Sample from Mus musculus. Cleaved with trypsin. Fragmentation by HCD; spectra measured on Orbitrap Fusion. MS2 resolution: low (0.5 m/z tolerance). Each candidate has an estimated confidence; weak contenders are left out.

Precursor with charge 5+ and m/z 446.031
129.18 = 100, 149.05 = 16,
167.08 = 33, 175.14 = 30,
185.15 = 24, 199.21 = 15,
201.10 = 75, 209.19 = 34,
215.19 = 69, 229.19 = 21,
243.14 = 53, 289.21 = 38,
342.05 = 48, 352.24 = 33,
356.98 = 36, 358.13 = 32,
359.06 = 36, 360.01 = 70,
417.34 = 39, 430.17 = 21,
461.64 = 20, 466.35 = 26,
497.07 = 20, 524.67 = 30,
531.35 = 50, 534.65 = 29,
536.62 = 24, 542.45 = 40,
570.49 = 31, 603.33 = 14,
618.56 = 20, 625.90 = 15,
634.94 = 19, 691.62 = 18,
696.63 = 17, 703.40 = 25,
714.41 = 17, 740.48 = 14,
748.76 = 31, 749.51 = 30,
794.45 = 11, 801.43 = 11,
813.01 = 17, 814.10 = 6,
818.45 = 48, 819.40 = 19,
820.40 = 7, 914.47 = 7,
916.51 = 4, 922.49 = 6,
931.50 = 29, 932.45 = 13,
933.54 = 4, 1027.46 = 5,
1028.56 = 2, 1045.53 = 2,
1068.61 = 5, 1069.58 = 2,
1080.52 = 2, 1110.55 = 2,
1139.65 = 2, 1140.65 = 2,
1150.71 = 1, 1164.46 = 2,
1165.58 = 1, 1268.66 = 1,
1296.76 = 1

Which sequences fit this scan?
LEMDLKDLEAHIDTANKNR
Estimated confidence: 0.99

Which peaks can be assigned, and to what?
{"175.14": "y1", "209.19": "y3^2+", "215.19": "a2", "243.14": "b2", "289.21": "y2", "352.24": "y6^2+", "356.98": "y9^3+", "417.34": "y3", "461.64": "y12^3+", "466.35": "y8^2+", "531.35": "y4", "534.65": "y9^2+", "542.45": "y14^3+ or b14^3+", "570.49": "y10^2+", "618.56": "y16^3+", "625.90": "y11-18^2+", "634.94": "y11^2+", "691.62": "y12^2+", "703.40": "y6", "748.76": "y13^2+", "801.43": "y7-17", "813.01": "y14^2+ or b14^2+", "818.45": "y7", "819.40": "y7 13C", "914.47": "y8-17", "931.50": "y8", "932.45": "y8 13C", "1068.61": "y9", "1139.65": "y10", "1268.66": "y11"}

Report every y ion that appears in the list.
y1, y2, y3, y4, y6, y7, y8, y9, y10, y11, y12, y13 and y16.

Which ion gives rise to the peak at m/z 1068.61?
m/z 1068.61 is y9: the last 9 residues (HIDTANKNR), charge 1+.